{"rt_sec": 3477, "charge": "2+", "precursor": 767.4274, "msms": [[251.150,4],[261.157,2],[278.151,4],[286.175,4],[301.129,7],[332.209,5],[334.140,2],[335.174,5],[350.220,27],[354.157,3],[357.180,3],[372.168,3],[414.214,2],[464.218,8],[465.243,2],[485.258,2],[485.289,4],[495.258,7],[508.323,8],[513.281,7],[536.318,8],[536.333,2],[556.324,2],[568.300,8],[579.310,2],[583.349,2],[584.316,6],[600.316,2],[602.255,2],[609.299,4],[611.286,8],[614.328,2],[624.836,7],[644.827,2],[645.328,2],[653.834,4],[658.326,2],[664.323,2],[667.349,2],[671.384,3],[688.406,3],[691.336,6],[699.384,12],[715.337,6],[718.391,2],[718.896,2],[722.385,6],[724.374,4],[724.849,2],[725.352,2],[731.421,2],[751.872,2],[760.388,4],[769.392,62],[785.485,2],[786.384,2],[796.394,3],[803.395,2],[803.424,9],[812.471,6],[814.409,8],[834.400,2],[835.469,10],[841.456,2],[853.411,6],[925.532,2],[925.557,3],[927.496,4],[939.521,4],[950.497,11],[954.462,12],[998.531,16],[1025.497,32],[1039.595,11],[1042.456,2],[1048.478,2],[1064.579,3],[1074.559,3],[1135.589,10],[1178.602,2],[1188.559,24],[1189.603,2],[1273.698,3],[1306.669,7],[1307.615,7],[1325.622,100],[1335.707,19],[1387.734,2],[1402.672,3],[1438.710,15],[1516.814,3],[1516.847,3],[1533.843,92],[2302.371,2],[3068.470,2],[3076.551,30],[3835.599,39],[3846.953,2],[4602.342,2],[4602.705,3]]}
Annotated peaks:
y(2) 261.157
y(4) 495.258
y(5) 609.299
y(6) 722.385
y(7) 835.469
y(8) 998.531
y(9) 1135.589
y(9)++ 568.300
y(10)++ 624.836
y(11) 1335.707
b(3) 286.175
b(5) 536.318
b(6) 699.384
b(7) 812.471
b(8) 925.557
b(9) 1039.595
b(11) 1273.698
b(12) 1387.734
a(5) 508.323
a(6) 671.384
precursor 1533.843
Best match: VVSLHYLLNYANK [99%]
Formula: C72H112N18O19 | Theoretical neutral mass: 1532.8351 Da | Precursor error: +3.3 ppm | Share of listed intensity explained: 29%

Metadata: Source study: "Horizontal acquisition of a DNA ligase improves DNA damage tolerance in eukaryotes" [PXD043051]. The sample was prepared from Adineta vaga. Experimental condition: material: whole animal soluble protein extract. Digestion of the proteins employed trypsin. Instrument = timsTOF Pro.